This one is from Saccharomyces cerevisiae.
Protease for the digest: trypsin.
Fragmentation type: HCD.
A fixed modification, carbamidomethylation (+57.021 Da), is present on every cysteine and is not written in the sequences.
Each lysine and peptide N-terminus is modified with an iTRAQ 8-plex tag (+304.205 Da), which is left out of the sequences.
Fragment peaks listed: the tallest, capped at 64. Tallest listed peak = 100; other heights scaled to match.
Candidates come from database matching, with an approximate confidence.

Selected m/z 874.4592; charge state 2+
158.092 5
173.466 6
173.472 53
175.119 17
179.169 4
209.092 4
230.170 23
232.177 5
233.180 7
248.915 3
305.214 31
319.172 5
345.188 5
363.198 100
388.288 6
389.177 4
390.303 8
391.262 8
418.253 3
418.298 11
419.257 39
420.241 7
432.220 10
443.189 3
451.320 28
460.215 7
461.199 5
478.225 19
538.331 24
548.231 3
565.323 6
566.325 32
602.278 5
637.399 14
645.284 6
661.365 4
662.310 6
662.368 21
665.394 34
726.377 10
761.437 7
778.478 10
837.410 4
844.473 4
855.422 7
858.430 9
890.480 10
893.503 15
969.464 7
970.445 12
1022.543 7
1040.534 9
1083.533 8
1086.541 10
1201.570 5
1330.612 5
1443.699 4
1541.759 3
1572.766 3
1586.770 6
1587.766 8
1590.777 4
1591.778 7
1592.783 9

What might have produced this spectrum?
NFVIDECDK
ID confidence: 99%
Lower-ranked matches: n/a

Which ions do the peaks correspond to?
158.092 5 unassigned
173.466 6 unassigned
173.472 53 unassigned
175.119 17 unassigned
179.169 4 unassigned
209.092 4 unassigned
230.170 23 unassigned
232.177 5 unassigned
233.180 7 unassigned
248.915 3 unassigned
305.214 31 whole tag
319.172 5 unassigned
345.188 5 unassigned
363.198 100 unassigned
388.288 6 unassigned
389.177 4 unassigned
390.303 8 unassigned
391.262 8 a1
418.253 3 unassigned
418.298 11 unassigned
419.257 39 b1
420.241 7 unassigned
432.220 10 unassigned
443.189 3 unassigned
451.320 28 y1
460.215 7 unassigned
461.199 5 unassigned
478.225 19 unassigned
538.331 24 a2
548.231 3 unassigned
565.323 6 unassigned
566.325 32 b2
602.278 5 unassigned
637.399 14 a3
645.284 6 unassigned
661.365 4 unassigned
662.310 6 unassigned
662.368 21 unassigned
665.394 34 b3
726.377 10 y3
761.437 7 unassigned
778.478 10 b4
837.410 4 y4-H2O
844.473 4 unassigned
855.422 7 y4
858.430 9 unassigned
890.480 10 unassigned
893.503 15 b5
969.464 7 unassigned
970.445 12 y5
1022.543 7 b6
1040.534 9 unassigned
1083.533 8 y6
1086.541 10 unassigned
1201.570 5 unassigned
1330.612 5 unassigned
1443.699 4 unassigned
1541.759 3 unassigned
1572.766 3 unassigned
1586.770 6 unassigned
1587.766 8 unassigned
1590.777 4 unassigned
1591.778 7 unassigned
1592.783 9 unassigned

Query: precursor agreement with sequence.
Using the theoretical m/z of 874.4609, one obtains an error of -1.9 ppm.

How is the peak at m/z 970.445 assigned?
That's y5 at m/z 970.445, in other words the last 5 residues (DECDK), charge 1+.